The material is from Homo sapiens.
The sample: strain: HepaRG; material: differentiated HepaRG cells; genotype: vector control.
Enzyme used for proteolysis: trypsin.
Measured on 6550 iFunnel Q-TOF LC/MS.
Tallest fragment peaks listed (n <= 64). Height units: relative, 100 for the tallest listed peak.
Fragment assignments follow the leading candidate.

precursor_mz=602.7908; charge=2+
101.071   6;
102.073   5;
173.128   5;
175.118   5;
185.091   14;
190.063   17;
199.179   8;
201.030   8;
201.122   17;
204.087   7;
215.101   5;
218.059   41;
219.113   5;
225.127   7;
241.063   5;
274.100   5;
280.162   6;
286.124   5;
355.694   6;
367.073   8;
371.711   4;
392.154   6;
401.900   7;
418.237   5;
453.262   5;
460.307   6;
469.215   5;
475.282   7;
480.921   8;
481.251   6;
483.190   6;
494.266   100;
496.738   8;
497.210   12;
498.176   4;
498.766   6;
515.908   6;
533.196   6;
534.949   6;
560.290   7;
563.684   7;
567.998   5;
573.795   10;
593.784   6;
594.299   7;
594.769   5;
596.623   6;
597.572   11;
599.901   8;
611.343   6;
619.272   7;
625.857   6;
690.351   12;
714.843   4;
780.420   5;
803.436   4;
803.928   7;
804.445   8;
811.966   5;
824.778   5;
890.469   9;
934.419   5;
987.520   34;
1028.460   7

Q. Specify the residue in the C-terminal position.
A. Arginine, R.

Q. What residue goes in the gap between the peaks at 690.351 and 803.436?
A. It works out to 113.085, which fits leucine or isoleucine (L/I) (residue mass 113.084).

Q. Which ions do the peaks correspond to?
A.
175.12,y1
690.35,y5
803.44,y6
890.47,y7
987.52,y8
494.27,y8^2
218.06,b2
497.21,b5-H2O
190.06,a2
593.78,parent-H2O^2
173.13,int(SL-CO)
185.09,int(PS)
201.12,int(SL)

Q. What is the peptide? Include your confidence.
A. GC[Carbamidomethyl]PSLSELWR (almost certain)

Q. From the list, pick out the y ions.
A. y1, y5, y6, y7 and y8.

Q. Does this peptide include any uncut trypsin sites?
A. None present.

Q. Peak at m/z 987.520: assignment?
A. m/z 987.520 is labelled y8, which refers to the last 8 residues (PSLSELWR), charge 1+.

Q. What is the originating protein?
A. Microsomal triglyceride transfer protein large subunit (MTTP, P55157), residues 300 to 309.